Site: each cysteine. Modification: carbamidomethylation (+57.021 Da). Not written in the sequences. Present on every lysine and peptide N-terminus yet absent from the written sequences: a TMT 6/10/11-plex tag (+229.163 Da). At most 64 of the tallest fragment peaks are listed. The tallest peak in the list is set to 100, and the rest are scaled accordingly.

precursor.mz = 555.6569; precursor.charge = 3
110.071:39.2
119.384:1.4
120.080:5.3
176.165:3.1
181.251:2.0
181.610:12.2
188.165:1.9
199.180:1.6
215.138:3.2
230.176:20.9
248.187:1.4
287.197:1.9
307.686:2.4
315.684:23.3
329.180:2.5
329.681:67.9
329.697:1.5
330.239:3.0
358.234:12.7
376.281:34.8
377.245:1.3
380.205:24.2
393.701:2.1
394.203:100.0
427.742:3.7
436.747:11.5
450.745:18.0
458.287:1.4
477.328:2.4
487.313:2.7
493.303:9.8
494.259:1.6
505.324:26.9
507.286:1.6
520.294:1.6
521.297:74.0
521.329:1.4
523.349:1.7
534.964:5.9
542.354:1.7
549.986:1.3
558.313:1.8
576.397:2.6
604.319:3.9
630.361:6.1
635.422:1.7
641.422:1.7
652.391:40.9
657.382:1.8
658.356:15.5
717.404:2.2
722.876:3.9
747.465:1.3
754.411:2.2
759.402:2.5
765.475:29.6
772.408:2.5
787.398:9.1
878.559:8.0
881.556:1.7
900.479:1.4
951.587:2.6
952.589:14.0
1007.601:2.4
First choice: GAYHEILFEK, high
PTMs: only the fixed ones | Calculated monoisotopic mass: 1663.9339 Da | Share of listed intensity explained: 74% | Cleavages seen: 9 of 9 | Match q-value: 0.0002 | Species: Escherichia coli | Neutral mass: 1663.949 Da | Stretches of unproven order: none
Annotated peaks: 110.071 -> H immonium | 120.080 -> F immonium | 287.197 -> b1 | 329.681 -> b4^2 | 330.239 -> a2 | 358.234 -> b2 | 376.281 -> y1 | 394.203 -> b5^2 | 450.745 -> b6^2 | 487.313 -> y2-H2O | 493.303 -> a3 | 505.324 -> y2 | 507.286 -> b7^2 | 521.297 -> b3 | 549.986 -> p-NH3^3 | 630.361 -> a4 | 652.391 -> y3 | 658.356 -> b4 | 747.465 -> y4-H2O | 759.402 -> a5 | 765.475 -> y4 | 787.398 -> b5 | 878.559 -> y5 | 900.479 -> b6 | 1007.601 -> y6

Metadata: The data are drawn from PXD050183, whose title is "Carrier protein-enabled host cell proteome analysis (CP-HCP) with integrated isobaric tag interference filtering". In terms of species, the sample is from Escherichia coli. enzyme=trypsin. Mass spectrometer Orbitrap Fusion, fragmentation HCD.